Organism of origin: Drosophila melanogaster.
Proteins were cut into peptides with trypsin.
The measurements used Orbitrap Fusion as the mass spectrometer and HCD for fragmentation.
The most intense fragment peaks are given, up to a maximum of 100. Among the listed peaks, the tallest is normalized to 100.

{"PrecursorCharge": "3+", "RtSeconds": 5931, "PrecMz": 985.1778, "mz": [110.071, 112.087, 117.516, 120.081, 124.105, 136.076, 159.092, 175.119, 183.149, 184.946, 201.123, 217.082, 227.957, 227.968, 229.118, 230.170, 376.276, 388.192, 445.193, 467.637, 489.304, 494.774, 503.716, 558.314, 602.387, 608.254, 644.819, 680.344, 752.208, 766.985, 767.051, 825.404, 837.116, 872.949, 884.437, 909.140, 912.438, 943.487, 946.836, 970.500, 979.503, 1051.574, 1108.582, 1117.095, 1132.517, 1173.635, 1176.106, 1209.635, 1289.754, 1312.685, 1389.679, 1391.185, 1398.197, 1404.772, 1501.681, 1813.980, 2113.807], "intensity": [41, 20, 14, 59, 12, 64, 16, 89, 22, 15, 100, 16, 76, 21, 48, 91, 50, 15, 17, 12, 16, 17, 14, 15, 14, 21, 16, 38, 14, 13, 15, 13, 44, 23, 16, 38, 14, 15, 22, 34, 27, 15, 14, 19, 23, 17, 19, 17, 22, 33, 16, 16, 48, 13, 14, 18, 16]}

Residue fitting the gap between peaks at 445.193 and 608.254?
For a gap of 163.061, the match is tyrosine (Y), with residue mass 163.063.

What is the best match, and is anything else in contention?
DLTDYLMK[+229.1629]ILTERGYSFTTTAER (prob. 0.99)

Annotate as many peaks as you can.
175.119 → y_1
825.404 → y_7
912.438 → y_8
1132.517 → y_10
644.819 → y_11(2+)
872.949 → y_15(2+)
1051.574 → y_16(2+)
1117.095 → y_17(2+)
1173.635 → y_18(2+)
1312.685 → y_20(2+)
909.140 → y_21(3+)
946.836 → y_22(3+)
229.118 → b_2
445.193 → b_4
608.254 → b_5
1209.635 → b_8
1501.681 → y_13-17
1108.582 → y_17-17(2+)
201.123 → a_2
979.503 → precursor-17(3+)
217.082 → internal TD
489.304 → internal MK[+229.1629]
602.387 → internal LMK[+229.1629]
112.087 → immonium R-17
120.081 → immonium F
136.076 → immonium Y
230.170 → intact tag